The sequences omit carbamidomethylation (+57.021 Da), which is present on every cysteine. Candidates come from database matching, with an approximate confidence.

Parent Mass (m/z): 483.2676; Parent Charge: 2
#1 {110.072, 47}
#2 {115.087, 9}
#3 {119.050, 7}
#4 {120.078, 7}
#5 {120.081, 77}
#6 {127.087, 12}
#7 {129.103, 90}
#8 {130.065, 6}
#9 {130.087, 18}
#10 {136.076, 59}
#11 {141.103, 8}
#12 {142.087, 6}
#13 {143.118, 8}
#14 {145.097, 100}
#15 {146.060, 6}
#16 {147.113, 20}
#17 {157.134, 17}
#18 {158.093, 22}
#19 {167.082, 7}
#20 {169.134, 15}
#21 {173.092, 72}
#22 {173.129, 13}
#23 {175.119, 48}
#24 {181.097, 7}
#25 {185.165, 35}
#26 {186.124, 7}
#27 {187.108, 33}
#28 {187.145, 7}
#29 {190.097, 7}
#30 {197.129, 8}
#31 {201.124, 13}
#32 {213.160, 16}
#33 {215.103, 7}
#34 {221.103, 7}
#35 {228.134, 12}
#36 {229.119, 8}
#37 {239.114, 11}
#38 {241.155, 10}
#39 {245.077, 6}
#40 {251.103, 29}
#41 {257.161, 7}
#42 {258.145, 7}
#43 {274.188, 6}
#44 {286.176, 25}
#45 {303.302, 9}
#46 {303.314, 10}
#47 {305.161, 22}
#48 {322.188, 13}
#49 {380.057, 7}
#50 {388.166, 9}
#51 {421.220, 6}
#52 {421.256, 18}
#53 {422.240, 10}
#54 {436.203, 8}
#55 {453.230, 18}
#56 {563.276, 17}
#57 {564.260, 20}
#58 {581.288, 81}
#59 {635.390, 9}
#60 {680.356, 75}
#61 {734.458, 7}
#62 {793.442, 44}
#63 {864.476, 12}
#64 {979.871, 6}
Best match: TALVQMFR (high)
Modified residues: none
Elemental formula: C43H72N12O11S
Error: +4.4 ppm
Share of listed intensity explained: 53%
Bonds covered: 7 of 7
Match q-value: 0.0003
Taxon: Mus musculus
Precursor neutral mass: 964.521 Da
Assigned peaks:
a2 145.097
y4 581.288
imm F 120.081
y5 680.356
b2 173.092
y1 175.119
y6 793.442
int. LV-CO 185.165
b3 286.176
y2-NH3 305.161
y1-NH3 158.093
y4-NH3 564.260
y3 453.230
y4-H2O 563.276
int. LV 213.160
y2 322.188
int. VQ 228.134
y7 864.476
y3-NH3 436.203

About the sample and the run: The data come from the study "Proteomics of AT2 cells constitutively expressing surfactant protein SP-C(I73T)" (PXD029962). The analysed material came from Mus musculus. Recorded for this sample: strain: C57BL/6J; material: isolated lung alveolar type 2 cells; genotype: Sftpc I73T knock-in with Emc3 deletion in AT2 cells (I73T/CreERT;Emc3 flox/flox). The digestion used trypsin. Precursors were fragmented using HCD; instrument: Q Exactive HF.